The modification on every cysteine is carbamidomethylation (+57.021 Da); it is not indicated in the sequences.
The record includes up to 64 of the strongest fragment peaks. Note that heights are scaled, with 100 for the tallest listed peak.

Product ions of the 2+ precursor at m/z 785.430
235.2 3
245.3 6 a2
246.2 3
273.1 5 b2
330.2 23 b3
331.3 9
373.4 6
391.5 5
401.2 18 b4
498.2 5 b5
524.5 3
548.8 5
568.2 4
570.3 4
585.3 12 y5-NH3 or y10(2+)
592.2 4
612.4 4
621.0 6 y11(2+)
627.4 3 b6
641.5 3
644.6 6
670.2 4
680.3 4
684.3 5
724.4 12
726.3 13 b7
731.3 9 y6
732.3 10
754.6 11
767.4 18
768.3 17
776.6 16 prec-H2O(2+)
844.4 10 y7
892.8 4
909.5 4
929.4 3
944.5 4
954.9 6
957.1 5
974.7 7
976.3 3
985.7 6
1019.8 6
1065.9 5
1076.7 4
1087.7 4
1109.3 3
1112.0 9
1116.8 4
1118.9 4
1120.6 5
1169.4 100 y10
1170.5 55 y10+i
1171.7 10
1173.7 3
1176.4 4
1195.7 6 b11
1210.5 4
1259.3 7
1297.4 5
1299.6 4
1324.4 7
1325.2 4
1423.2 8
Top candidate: [Delta:H(2)C(2)]-VFGAPEVLENLEVK
P(correct): 0.90
Modifications: an acetaldehyde adduct on the N-terminus
Calculated mass: 1568.8450 Da
Matched intensity: 50%
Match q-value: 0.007
Protein: Nuclear pore membrane glycoprotein 210 (NUP210, Q8TEM1)
Stretches of unproven order: V1-F2, E9-L11, E12-K14

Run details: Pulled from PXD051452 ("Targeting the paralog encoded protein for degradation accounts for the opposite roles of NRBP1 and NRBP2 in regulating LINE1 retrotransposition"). Taxon: Homo sapiens. Digestion enzyme: trypsin. MS2 resolution: low (0.5 m/z tolerance).